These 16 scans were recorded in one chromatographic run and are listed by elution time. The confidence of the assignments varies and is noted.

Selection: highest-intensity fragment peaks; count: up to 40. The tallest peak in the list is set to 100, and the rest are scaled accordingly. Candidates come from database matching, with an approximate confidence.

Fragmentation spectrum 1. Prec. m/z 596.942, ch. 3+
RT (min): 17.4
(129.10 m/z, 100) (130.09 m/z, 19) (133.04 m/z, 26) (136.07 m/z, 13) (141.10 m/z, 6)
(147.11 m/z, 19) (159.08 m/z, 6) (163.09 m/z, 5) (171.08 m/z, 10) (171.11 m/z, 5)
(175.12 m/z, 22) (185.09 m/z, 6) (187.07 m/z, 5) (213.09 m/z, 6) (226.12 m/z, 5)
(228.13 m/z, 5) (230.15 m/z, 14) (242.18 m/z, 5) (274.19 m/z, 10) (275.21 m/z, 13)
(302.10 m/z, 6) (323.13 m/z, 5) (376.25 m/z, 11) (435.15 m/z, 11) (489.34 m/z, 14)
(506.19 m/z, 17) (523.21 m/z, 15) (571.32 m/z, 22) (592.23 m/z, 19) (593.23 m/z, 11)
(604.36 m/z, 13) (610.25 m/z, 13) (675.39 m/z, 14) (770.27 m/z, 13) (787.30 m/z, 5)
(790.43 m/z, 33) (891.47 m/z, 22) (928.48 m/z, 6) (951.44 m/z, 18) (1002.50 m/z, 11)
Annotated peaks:
* 129.10 = y_1-H2O
* 790.43 = y_7
* 133.04 = C(cam) immonium
* 891.47 = y_8
* 147.11 = y_1
* 592.23 = b_6-H2O
* 130.09 = y_1-NH3
* 506.19 = b_5-NH3
* 523.21 = b_5
* 230.15 = TK internal
* 489.34 = y_4
* 604.36 = y_5
* 610.25 = b_6
* 770.27 = b_7
* 275.21 = y_2
* 1002.50 = y_9-NH3
* 376.25 = y_3
* 593.23 = b_11²⁺
* 435.15 = b_4-NH3
* 159.08 = AS internal
* 302.10 = DAD internal
* 187.07 = DA internal
* 323.13 = b_3
Sequence: KGDEASC[Carbamidomethyl]QTDADLTKK + a sodium ion in place of a proton (+21.982 Da) (site open)
Posterior probability: 90%
Other candidates: none
From protein: 60S ribosomal protein L3 (PHATR_13361, B5Y405)
Protein's organism: Phaeodactylum tricornutum

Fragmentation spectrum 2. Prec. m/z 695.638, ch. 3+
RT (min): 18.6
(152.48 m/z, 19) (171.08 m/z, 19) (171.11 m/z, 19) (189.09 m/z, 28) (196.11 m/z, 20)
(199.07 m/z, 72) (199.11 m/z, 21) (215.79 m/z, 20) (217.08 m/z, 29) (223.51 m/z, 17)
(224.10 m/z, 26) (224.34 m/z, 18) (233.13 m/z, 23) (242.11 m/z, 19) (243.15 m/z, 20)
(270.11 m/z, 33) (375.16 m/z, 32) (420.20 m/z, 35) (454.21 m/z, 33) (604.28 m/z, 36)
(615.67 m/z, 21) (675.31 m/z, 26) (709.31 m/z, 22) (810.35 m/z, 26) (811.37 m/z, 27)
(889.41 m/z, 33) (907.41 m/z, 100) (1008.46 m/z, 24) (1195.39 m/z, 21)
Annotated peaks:
* 907.41 = y_8
* 199.07 = b_2-H2O
* 604.28 = y_5-H2O
* 420.20 = y_4
* 454.21 = y_8²⁺
* 889.41 = y_8-H2O
* 270.11 = b_3-H2O
* 375.16 = PYN internal
* 217.08 = b_2
* 189.09 = a_2
* 675.31 = PYNKGD internal
* 810.35 = y_7
* 1008.46 = y_9
* 709.31 = y_6
* 199.11 = TP internal
* 171.11 = TP-CO internal
Sequence: ESAPYNKGDDTPTSW[Oxidation]SGEK
Posterior probability: 40%
Other candidates: none of these - 60%

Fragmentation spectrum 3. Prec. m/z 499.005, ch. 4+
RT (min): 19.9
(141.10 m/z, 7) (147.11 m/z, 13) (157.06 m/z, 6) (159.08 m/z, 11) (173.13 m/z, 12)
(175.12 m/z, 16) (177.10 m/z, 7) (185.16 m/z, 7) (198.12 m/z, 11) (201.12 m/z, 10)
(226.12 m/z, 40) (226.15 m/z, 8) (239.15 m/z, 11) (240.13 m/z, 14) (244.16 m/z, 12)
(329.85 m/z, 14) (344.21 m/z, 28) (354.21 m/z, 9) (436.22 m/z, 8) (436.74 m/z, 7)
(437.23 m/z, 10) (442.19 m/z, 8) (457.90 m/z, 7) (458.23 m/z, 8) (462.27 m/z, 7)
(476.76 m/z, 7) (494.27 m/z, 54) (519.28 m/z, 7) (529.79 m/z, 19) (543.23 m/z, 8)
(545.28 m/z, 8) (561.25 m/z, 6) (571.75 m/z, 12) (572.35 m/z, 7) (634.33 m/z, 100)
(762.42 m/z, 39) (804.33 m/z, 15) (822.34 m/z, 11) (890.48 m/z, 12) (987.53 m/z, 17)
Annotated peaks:
* 634.33 = y_5
* 494.27 = y_8²⁺
* 226.12 = b_2-H2O
* 762.42 = y_6
* 529.79 = y_9²⁺
* 987.53 = y_8
* 175.12 = y_1
* 804.33 = b_8-H2O
* 329.85 = y_8³⁺
* 173.13 = SL-CO internal
* 890.48 = y_7
* 822.34 = b_8
* 201.12 = SL internal
* 437.23 = y_7-NH3²⁺
* 354.21 = PQK internal
* 543.23 = b_5-H2O
* 226.15 = KP internal
* 442.19 = b_4-H2O
* 436.74 = y_7-H2O²⁺
* 561.25 = b_5
Sequence: KDESTSSSLAPQKPTNFR
Posterior probability: 40%
Other candidates: none of these - 60%

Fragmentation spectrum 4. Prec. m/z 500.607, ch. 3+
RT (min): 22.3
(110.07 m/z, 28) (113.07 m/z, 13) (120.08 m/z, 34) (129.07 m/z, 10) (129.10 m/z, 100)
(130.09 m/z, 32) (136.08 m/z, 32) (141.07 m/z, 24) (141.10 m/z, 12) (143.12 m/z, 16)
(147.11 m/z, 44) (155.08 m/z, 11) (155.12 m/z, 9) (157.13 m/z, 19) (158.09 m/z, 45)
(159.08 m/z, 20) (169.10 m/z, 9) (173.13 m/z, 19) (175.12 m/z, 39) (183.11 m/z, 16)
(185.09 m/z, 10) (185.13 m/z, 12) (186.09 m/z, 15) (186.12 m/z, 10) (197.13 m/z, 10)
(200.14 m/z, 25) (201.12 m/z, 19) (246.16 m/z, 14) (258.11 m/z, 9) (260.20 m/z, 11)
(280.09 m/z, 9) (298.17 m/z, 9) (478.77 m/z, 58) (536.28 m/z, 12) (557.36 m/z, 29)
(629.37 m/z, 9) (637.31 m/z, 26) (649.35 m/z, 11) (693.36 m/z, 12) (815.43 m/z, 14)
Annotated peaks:
* 129.10 = y_1-H2O
* 158.09 = a_2
* 147.11 = y_1
* 130.09 = y_1-NH3
* 557.36 = y_5
* 186.09 = b_2
* 260.20 = y_2
* 649.35 = y_11-NH3²⁺
* 298.17 = PSL internal
Sequence: NAQEVTD[Carbamidomethyl]KPSLIK
Posterior probability: 15%
Other candidates: NAQE[Carbamidomethyl]VTDKPSLIK - 15%; none of these - 70%

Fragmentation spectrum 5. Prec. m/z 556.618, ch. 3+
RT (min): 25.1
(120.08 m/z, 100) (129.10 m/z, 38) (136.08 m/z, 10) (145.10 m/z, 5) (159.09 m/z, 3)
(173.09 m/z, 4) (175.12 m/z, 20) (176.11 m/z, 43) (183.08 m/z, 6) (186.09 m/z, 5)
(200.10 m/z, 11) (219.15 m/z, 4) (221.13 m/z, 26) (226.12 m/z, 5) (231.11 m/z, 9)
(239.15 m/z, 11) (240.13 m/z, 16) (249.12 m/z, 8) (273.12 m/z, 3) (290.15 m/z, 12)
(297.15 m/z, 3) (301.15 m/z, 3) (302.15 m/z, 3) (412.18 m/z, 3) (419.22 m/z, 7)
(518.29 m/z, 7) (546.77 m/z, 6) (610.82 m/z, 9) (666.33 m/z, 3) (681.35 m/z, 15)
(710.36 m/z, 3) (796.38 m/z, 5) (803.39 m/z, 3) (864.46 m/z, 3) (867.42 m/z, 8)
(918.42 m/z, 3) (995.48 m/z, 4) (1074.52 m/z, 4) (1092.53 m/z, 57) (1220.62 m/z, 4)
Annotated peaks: nothing assigned
Sequence: unknown

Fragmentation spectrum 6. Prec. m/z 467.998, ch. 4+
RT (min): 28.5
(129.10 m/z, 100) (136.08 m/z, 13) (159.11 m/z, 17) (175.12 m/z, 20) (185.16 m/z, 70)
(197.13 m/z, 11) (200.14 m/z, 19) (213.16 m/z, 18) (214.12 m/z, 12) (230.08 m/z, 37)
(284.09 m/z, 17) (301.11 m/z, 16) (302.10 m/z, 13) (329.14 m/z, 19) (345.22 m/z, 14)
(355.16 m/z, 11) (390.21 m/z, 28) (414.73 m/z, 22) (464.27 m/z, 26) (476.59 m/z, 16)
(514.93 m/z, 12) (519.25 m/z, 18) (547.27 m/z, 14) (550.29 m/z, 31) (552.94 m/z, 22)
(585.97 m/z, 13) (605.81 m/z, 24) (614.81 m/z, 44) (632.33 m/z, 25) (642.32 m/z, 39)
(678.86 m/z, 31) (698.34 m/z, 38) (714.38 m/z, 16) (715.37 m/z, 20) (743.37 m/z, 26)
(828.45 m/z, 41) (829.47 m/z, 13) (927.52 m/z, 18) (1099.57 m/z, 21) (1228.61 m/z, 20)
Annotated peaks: nothing assigned
Sequence: no reliable match

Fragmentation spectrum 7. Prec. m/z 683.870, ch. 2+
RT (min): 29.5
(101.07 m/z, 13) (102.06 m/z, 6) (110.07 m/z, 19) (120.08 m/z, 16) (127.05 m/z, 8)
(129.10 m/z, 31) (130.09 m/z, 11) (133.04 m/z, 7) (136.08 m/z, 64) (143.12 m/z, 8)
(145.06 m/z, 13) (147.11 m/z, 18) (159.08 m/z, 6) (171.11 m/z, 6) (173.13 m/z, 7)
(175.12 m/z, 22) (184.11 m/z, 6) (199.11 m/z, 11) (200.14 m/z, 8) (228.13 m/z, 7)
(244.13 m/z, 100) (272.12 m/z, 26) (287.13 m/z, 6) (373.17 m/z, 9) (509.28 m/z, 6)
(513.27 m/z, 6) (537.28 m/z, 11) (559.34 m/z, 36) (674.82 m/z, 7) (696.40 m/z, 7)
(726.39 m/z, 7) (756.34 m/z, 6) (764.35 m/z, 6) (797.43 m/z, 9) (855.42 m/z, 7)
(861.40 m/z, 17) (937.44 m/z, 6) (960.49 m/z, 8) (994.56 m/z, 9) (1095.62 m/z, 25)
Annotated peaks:
* 244.13 = a_2
* 559.34 = y_5
* 129.10 = y_1-H2O
* 272.12 = b_2
* 1095.62 = y_10
* 110.07 = H immonium
* 147.11 = y_1
* 101.07 = Q immonium
* 145.06 = a_1
* 199.11 = PT internal
* 130.09 = y_1-NH3
* 994.56 = y_9
* 373.17 = b_3
* 696.40 = y_6
* 287.13 = TGQ internal
* 171.11 = PT-CO internal
* 159.08 = TG internal
Sequence: D[Carbamidomethyl]VTGQLHPTTLK
Posterior probability: 20%
Other candidates: [Carbamidomethyl]-DVTGQLHPTTLK - 20%; none of these - 60%

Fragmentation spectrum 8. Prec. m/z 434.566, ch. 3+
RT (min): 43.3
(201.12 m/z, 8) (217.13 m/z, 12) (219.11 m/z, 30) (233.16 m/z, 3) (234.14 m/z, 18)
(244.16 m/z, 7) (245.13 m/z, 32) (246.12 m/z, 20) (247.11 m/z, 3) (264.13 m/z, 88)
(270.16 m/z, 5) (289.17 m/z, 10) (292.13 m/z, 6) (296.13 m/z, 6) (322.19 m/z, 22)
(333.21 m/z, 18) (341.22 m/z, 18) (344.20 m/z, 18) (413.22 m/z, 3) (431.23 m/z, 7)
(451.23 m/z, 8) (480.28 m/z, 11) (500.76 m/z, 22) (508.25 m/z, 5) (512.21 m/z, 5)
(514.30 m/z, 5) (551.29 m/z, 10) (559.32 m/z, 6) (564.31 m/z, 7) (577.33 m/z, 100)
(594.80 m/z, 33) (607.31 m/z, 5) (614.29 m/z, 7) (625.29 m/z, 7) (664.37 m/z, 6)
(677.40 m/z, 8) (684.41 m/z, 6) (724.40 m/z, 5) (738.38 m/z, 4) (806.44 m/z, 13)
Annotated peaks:
* 594.80 = y_9²⁺
* 322.19 = y_2
* 500.76 = y_7²⁺
* 806.44 = y_6
* 551.29 = y_8²⁺
* 677.40 = y_5
* 201.12 = b_2
* 451.23 = y_3
* 564.31 = y_4
* 625.29 = b_5
* 512.21 = STH[Carbamidomethyl]E internal
* 738.38 = b_6
Sequence: LSTH[Carbamidomethyl]ELLEFR
Posterior probability: 75%
Other candidates: none of these - 25%

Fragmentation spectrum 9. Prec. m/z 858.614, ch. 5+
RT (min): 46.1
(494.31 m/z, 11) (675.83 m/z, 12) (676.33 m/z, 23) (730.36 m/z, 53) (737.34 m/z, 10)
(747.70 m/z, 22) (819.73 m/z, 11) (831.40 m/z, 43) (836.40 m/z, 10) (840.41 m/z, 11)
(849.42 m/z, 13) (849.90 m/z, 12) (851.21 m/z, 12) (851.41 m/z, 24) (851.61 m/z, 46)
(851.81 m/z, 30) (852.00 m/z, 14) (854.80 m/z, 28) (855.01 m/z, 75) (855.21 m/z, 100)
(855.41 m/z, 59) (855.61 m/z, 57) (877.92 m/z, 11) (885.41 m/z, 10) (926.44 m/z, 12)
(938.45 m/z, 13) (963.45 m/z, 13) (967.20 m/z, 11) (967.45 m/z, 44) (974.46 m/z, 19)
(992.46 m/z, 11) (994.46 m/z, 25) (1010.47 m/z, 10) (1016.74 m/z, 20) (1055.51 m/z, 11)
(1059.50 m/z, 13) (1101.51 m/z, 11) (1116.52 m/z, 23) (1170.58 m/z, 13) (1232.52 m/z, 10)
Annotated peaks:
* 855.21 = precursor-NH3⁵⁺ 13C
* 855.01 = precursor-NH3⁵⁺
* 855.41 = precursor-NH3⁵⁺ 13C2
* 855.61 = precursor-NH3⁵⁺ 13C3
* 730.36 = y_7
* 831.40 = y_8
* 854.80 = precursor-H2O⁵⁺
* 676.33 = y_13²⁺ 13C
* 1116.52 = y_21²⁺
* 963.45 = b_17-H2O²⁺
* 1059.50 = y_20²⁺
* 675.83 = y_13²⁺
Sequence: QPVVDNEQRLEGFSESQLNVDRPDQGPPTSHTGSWGAPR at M+1
Posterior probability: 55%
Other candidates: none of these - 45%

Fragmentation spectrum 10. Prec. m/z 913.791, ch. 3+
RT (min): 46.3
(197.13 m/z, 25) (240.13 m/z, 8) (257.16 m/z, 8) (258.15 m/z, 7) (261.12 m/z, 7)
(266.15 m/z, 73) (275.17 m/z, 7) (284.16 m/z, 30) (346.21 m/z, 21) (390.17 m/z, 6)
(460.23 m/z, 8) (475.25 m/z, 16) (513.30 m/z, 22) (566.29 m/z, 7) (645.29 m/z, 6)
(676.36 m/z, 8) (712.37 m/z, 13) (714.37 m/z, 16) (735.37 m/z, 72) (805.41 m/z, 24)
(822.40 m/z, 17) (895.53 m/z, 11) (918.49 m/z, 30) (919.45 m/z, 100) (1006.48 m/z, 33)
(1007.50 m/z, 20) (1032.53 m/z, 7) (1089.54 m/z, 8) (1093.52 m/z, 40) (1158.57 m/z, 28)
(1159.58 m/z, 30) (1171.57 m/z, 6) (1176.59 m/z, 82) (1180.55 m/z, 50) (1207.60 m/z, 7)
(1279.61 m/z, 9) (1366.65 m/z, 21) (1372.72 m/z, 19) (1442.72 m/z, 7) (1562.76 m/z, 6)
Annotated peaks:
* 919.45 = y_8
* 1176.59 = b_11
* 266.15 = SPV-H2O internal
* 735.37 = y_6
* 1180.55 = y_11
* 1093.52 = y_10
* 1006.48 = y_9
* 1159.58 = b_11-NH3
* 918.49 = b_8
* 284.16 = SPV internal
* 1158.57 = b_11-H2O
* 197.13 = PV internal
* 805.41 = b_7
* 513.30 = b_5
* 1366.65 = y_13
* 346.21 = y_3
* 1372.72 = b_13
* 822.40 = y_7
* 475.25 = y_4
* 1279.61 = y_12
* 1089.54 = b_10
* 257.16 = y_2-H2O
* 676.36 = b_6
* 460.23 = y_8²⁺
* 261.12 = PY internal
* 258.15 = y_2-NH3
* 1032.53 = b_9
* 275.17 = y_2
* 1442.72 = b_14-NH3
* 1562.76 = y_15
* 390.17 = PYE internal
Sequence: KGDIVYEINGSPVSVSSSPSPYEAQK at M+1
Posterior probability: 99%
Other candidates: none
Molecular formula: C120H188N30O43
From protein: Peptidase M50 domain-containing protein (PTTT1_LOCUS22573, A0A8J9S6T3)
Protein's organism: Phaeodactylum tricornutum

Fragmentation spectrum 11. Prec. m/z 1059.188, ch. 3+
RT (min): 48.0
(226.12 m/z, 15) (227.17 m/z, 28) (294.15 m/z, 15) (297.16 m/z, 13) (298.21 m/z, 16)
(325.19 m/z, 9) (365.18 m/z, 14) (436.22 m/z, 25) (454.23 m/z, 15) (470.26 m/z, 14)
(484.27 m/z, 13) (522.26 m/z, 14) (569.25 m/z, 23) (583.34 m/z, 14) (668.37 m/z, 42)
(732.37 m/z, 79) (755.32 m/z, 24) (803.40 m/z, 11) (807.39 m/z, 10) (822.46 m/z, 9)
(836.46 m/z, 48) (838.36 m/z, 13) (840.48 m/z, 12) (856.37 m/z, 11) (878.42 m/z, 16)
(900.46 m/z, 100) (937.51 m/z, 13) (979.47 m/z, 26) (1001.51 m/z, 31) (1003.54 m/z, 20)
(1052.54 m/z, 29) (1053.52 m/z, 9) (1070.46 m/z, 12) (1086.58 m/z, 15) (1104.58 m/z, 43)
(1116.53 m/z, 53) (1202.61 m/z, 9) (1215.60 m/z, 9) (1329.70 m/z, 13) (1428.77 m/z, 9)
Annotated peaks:
* 900.46 = y_9
* 732.37 = y_7
* 1116.53 = y_11
* 836.46 = y_9-CH4SO
* 1104.58 = b_10
* 668.37 = y_7-CH4SO
* 1001.51 = y_10
* 1052.54 = y_11-CH4SO
* 227.17 = b_2
* 436.22 = y_4
* 569.25 = PGAVED internal
* 1003.54 = b_9
* 298.21 = b_3
* 454.23 = PGAVE internal
* 1086.58 = b_10-H2O
* 226.12 = PGA internal
* 294.15 = y_2
* 522.26 = KEYT internal
* 583.34 = b_6
* 365.18 = y_3
* 937.51 = y_10-CH4SO
* 484.27 = b_5
* 1329.70 = b_13
* 297.16 = PAQ internal
* 840.48 = b_8
* 803.40 = y_8
* 822.46 = b_8-H2O
* 325.19 = PGAV internal
* 1215.60 = y_12
* 1428.77 = b_14
Sequence: IIAADVKEYTPGAVEDADTVDTPAPAQAAM[Oxidation]K at M+1
Posterior probability: 99%
Other candidates: none
Molecular formula: C137H220N34O50S
From protein: Dihydrolipoamide acetyltransferase component of pyruvate dehydrogenase complex (DHLTA_1, B7FP61)
Protein's organism: Phaeodactylum tricornutum

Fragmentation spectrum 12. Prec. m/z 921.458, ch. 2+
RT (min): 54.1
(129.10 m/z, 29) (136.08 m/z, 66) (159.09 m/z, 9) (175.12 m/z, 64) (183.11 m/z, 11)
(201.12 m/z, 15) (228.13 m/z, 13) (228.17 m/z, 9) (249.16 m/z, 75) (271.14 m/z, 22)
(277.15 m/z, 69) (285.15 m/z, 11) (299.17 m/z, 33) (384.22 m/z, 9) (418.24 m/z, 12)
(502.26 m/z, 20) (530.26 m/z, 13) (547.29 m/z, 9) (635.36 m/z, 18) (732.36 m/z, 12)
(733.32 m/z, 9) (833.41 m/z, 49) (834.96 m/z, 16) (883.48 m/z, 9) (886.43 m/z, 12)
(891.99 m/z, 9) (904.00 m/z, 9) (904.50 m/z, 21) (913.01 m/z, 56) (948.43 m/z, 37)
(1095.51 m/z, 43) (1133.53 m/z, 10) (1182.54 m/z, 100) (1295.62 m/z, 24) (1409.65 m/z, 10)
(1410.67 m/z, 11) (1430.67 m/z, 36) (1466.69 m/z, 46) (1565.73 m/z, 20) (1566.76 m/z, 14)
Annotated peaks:
* 1182.54 = y_10
* 249.16 = a_2
* 277.15 = b_2
* 136.08 = Y immonium
* 175.12 = y_1
* 833.41 = y_7
* 1466.69 = y_13
* 1095.51 = y_9
* 948.43 = y_8
* 1295.62 = y_11
* 271.14 = VGN internal
* 201.12 = LS internal
* 228.13 = NL internal
* 530.26 = b_5-NH3
* 418.24 = y_4
* 732.36 = y_6
* 285.15 = GNL internal
* 183.11 = LS-H2O internal
* 1410.67 = y_12 13C
* 1409.65 = y_12
* 547.29 = b_5
* 384.22 = VGNL internal
Sequence: LYVGNLSFDTQE[Carbamidomethyl]GSVR
Posterior probability: 75%
Other candidates: none of these - 25%

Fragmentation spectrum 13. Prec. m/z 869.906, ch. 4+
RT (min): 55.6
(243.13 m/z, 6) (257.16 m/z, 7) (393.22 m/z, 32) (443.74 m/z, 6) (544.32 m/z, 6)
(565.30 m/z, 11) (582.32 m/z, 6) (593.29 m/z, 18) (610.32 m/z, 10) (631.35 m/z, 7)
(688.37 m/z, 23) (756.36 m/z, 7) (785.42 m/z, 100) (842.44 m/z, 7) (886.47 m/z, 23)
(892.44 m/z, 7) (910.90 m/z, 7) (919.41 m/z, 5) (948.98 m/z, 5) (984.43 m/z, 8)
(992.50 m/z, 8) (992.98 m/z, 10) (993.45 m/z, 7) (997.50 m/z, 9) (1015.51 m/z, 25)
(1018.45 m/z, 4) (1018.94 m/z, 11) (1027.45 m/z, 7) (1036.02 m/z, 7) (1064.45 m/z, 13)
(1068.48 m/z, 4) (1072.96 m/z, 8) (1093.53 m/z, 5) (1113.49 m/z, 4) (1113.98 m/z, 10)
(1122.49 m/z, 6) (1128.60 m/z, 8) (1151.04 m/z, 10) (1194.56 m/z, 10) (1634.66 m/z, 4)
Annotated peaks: nothing assigned
Sequence: no reliable match

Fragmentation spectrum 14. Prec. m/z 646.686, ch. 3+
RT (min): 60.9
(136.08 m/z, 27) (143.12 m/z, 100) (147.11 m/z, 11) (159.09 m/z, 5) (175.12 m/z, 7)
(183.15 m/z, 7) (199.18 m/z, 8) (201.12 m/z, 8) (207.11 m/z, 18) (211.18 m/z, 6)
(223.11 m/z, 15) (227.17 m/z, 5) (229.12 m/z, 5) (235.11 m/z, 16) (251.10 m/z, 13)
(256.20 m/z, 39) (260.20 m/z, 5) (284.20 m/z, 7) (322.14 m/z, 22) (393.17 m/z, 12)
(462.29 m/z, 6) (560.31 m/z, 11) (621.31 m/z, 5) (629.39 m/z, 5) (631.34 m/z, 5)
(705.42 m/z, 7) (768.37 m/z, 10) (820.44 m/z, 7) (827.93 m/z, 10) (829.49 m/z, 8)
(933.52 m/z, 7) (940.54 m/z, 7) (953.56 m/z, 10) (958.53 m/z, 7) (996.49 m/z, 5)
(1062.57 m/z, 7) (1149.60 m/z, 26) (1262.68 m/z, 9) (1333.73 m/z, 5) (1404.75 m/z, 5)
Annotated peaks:
* 143.12 = a_1
* 256.20 = a_2
* 136.08 = Y immonium
* 1149.60 = y_10
* 322.14 = SYA internal
* 207.11 = YA-CO internal
* 235.11 = YA internal
* 223.11 = SY-CO internal
* 251.10 = SY internal
* 393.17 = SYAA internal
* 147.11 = y_1
* 827.93 = y_15²⁺
* 1262.68 = y_11
* 201.12 = LS internal
* 820.44 = y_7
* 705.42 = y_6
* 933.52 = y_8
* 1062.57 = y_9
* 284.20 = b_2
* 462.29 = y_4
* 1333.73 = y_12
* 229.12 = LD internal
* 260.20 = y_2
* 1404.75 = y_13
Sequence: [Carbamidomethyl]-ILSYAALSELDKDTTLK
Posterior probability: 70%
Other candidates: none of these - 30%

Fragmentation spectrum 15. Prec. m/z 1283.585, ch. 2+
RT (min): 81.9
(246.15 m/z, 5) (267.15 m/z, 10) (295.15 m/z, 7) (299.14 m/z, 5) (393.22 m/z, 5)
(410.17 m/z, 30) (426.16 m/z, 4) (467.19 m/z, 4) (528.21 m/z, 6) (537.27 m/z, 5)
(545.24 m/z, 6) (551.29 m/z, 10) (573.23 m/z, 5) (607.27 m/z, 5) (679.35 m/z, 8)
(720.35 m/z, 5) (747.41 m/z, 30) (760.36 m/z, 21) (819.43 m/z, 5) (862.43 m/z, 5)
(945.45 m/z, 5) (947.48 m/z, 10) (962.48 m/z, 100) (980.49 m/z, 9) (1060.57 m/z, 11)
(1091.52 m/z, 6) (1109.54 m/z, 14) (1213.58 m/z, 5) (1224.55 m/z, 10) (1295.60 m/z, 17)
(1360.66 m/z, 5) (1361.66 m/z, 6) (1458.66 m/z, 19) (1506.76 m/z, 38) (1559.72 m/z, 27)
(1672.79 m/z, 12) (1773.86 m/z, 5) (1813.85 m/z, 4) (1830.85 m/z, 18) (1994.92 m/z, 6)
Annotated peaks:
* 962.48 = y_8-H2O
* 410.17 = b_3
* 1559.72 = y_13
* 1458.66 = y_12
* 1830.85 = y_16
* 1295.60 = y_11
* 1109.54 = y_9
* 1672.79 = y_14
* 1224.55 = y_10
* 551.29 = y_5
* 267.15 = a_2
* 980.49 = y_8
* 679.35 = y_6
* 295.15 = b_2
* 545.24 = a_4
* 1091.52 = y_9-H2O
* 246.15 = y_2
* 1773.86 = y_15
* 573.23 = b_4
* 393.22 = y_3
* 426.16 = FDY internal
* 1813.85 = y_16-NH3
Sequence: FFDYYGTLTYADEW[Oxidation]VQSAFAR
Posterior probability: 75%
Other candidates: none of these - 25%

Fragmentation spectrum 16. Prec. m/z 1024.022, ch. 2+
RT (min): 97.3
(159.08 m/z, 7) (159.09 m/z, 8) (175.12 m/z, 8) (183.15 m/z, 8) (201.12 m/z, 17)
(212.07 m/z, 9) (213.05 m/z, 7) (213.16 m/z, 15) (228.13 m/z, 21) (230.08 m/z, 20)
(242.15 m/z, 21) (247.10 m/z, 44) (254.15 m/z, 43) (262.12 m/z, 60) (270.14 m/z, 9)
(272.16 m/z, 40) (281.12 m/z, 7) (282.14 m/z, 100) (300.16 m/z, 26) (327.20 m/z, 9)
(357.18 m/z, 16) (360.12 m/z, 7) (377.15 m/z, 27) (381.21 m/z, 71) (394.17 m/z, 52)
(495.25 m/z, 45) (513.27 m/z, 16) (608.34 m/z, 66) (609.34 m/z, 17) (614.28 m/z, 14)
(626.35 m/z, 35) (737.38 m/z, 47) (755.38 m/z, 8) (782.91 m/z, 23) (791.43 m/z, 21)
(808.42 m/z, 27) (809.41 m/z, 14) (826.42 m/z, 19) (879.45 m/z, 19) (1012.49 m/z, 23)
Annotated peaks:
* 282.14 = b_2-H2O
* 381.21 = b_3-H2O
* 608.34 = b_5-H2O
* 262.12 = FN internal
* 394.17 = y_3
* 737.38 = b_6-H2O
* 495.25 = b_4-H2O
* 247.10 = y_2
* 272.16 = a_2
* 626.35 = b_5
* 377.15 = y_3-NH3
* 808.42 = b_7-H2O
* 300.16 = b_2
* 1012.49 = b_9
* 228.13 = NL internal
* 242.15 = LQ internal
* 230.08 = y_2-NH3
* 826.42 = b_7
* 879.45 = b_8-H2O
* 609.34 = b_5-NH3
* 201.12 = TV internal
* 357.18 = NLE internal
* 513.27 = b_4
* 213.16 = LV internal
* 809.41 = b_7-NH3
* 327.20 = LVN internal
* 755.38 = b_6
* 159.08 = a_1
Sequence: E[Carbamidomethyl]LVNLEAADILQSTVFNN
Posterior probability: 25%
Other candidates: [Carbamidomethyl]-ELVNLEAADILQSTVFNN - 10%; none of these - 65%

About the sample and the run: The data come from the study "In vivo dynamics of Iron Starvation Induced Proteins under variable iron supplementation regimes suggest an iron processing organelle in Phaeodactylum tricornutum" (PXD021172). The sample under study is from Phaeodactylum tricornutum. The sample: material: cells. Enzyme used for proteolysis: trypsin. Instrument used: Q Exactive Plus.